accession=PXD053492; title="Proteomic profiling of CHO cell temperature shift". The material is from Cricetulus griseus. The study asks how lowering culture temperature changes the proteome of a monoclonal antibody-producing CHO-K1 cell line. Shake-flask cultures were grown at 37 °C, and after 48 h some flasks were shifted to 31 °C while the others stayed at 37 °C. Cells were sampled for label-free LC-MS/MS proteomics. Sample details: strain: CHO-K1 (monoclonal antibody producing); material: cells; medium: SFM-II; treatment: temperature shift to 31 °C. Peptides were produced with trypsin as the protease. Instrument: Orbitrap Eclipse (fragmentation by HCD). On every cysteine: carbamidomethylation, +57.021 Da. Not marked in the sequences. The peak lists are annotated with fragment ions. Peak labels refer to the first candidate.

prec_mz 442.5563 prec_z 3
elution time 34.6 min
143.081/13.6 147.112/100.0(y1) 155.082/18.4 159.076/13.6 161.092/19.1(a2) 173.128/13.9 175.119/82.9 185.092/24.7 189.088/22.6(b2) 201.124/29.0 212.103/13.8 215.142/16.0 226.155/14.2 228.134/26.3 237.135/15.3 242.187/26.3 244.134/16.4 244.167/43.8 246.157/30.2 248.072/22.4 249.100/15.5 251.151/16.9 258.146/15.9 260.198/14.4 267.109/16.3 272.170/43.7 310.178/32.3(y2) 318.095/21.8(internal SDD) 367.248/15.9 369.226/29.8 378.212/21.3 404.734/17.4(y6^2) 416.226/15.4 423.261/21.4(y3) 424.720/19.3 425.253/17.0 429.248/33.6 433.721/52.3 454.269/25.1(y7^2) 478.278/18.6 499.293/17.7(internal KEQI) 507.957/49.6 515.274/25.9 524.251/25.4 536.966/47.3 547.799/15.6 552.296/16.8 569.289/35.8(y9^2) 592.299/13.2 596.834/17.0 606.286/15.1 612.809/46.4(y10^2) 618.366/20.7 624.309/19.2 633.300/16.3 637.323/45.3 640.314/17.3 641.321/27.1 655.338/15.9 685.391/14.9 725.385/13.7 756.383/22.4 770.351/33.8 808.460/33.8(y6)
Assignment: TSDDVKEQIYK (confidence 99%)
Formula: C57H92N14O22 | Theoretical neutral mass: 1324.6511 Da | Mass error: -3.0 ppm | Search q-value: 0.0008 | Specificity: one end was not made by the enzyme | Stretches of unproven order: K6-Q8